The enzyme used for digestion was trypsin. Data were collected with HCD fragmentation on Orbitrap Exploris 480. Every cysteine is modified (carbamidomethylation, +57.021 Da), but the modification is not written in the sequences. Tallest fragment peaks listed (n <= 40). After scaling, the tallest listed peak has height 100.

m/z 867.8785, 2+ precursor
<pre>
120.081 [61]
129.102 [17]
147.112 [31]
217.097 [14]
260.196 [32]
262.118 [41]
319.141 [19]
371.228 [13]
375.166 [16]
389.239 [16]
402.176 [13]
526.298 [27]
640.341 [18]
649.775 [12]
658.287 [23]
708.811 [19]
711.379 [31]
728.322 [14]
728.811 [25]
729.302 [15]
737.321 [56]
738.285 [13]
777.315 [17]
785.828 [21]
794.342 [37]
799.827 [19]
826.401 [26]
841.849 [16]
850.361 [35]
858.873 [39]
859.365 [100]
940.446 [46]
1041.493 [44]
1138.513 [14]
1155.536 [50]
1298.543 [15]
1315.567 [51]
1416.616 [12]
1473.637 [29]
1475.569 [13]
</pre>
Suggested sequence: FNGTCNTNDANHEIK
Reliability: confident, 99%
PTMs: only the fixed ones; Error: -0.2 ppm; Intensity explained: 86%; Cleavages seen: 14 of 14; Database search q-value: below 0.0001; Observed mass: 1733.742 Da; Stretches of unproven order: none
Marked peaks: imm. F (120.081); y1-H2O (129.102); y1 (147.112); y2 (260.196); b2 (262.118); b3 (319.141); y3-H2O (371.228); y3 (389.239); b4-H2O (402.176); y4 (526.298); y5 (640.341); y11-NH3++ (649.775); y11++ (658.287); y12++ (708.811); y6 (711.379); y13-H2O++ (728.322); y13-NH3++ (728.811); y13++ (737.321); b13++ (738.285); y14++ (794.342); y7 (826.401); p-H2O++ (858.873); p-NH3++ (859.365); y8 (940.446); y9 (1041.493); y10-NH3 (1138.513); y10 (1155.536); y11-NH3 (1298.543); y11 (1315.567); y12 (1416.616); y13 (1473.637); b13 (1475.569)